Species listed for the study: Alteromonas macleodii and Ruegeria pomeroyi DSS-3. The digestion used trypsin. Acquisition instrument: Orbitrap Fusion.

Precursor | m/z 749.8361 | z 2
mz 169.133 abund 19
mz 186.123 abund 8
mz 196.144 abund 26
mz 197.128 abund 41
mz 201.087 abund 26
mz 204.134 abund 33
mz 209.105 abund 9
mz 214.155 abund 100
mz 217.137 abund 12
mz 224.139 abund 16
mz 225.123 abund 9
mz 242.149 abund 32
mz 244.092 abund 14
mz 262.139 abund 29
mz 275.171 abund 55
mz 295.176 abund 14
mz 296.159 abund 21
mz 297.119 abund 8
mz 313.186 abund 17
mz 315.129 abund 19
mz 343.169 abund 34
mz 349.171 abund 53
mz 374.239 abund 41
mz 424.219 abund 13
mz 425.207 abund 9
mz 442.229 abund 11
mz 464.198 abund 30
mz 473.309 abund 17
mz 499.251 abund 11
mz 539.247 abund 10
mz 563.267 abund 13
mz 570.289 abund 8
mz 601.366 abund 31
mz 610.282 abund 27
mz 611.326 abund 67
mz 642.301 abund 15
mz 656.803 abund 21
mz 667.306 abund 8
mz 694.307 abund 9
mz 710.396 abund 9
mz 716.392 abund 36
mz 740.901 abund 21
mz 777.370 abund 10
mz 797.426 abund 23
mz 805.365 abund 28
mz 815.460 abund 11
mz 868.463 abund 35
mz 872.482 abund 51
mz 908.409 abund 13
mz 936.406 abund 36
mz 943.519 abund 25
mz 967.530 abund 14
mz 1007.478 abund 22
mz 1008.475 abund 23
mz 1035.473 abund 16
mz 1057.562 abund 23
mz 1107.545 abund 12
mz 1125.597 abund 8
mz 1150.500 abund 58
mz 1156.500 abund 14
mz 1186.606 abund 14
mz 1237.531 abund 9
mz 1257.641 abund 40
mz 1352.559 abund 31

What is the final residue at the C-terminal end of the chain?
It is lysine (K).

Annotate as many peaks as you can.
262.139 y(2)+
349.171 y(3)+
464.198 y(4)+
563.267 y(5)+
694.307 y(6)+
1156.500 y(10)+
656.803 y(11)++
343.169 b(3)+
642.301 b(6)+
805.365 b(7)+
936.406 b(8)+
1035.473 b(9)+
1150.500 b(10)+
1237.531 b(11)+
1352.559 b(12)+
777.370 a(7)+
908.409 a(8)+
1007.478 a(9)+
1008.475 a(9)+ M+1

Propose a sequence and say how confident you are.
ADRPAMYMVDSDK [near certain]
Apparently also in the isolation window: QIAENAGVDGAVVAGK/2 at m/z 749.89, with y(2)+ 204.134, b(2)+ 242.149, y(3)+ 275.171, b(3)+ 313.186, y(4)+ 374.239, b(4)+ 442.229, y(5)+ 473.309, y(7)+ 601.366, y(8)+ 716.392, y(9)+ 815.460, y(10)+ 872.482, y(11)+ 943.519, y(12)+ 1057.562, y(13)+ 1186.606, y(14)+ 1257.641